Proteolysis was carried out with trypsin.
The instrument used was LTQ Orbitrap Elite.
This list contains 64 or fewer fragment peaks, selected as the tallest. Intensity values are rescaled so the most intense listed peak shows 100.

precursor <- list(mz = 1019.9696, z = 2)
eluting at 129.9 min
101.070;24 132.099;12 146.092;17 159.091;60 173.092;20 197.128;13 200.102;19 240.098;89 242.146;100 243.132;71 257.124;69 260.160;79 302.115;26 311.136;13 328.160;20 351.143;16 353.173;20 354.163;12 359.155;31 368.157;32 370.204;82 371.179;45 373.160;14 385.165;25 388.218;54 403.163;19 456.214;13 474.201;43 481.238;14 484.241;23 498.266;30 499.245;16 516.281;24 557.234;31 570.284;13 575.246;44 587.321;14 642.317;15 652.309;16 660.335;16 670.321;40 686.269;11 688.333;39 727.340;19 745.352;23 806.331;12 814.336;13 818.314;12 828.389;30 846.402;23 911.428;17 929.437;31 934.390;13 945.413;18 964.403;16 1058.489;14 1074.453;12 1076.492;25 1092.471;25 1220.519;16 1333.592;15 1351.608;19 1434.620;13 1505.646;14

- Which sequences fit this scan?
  {"TAWDTLGTTFNDEAQQQL": "99%"}

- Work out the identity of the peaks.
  {"101.070": "immonium Q", "132.099": "y1", "159.091": "immonium W", "173.092": "b2", "200.102": "int(AQ)", "243.132": "y2-NH3", "257.124": "int(QQ)", "260.160": "y2", "302.115": "int(WD)", "328.160": "int(AQQ)", "388.218": "y3", "403.163": "int(WDT)", "474.201": "b4", "498.266": "y4-H2O", "499.245": "y4-NH3", "516.281": "y4", "557.234": "b5-H2O", "570.284": "y5-NH3", "575.246": "b5", "587.321": "y5", "660.335": "a6", "670.321": "b6-H2O", "688.333": "b6", "727.340": "b7-H2O", "745.352": "b7", "828.389": "b8-H2O", "846.402": "b8", "929.437": "b9-H2O", "945.413": "y8", "1076.492": "b10-H2O", "1333.592": "y12-H2O", "1351.608": "y12", "1434.620": "b13-H2O", "1505.646": "b14-H2O"}

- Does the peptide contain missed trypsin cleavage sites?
  No, none.

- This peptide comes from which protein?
  GLOBIN domain-containing protein (HPBE_LOCUS26522, A0A183GV03), residues 151 to 168 (not unique: other genes encoding it, 2).

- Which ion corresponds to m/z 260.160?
  That's y2 at m/z 260.160, in other words the last 2 residues (QL), charge 1+.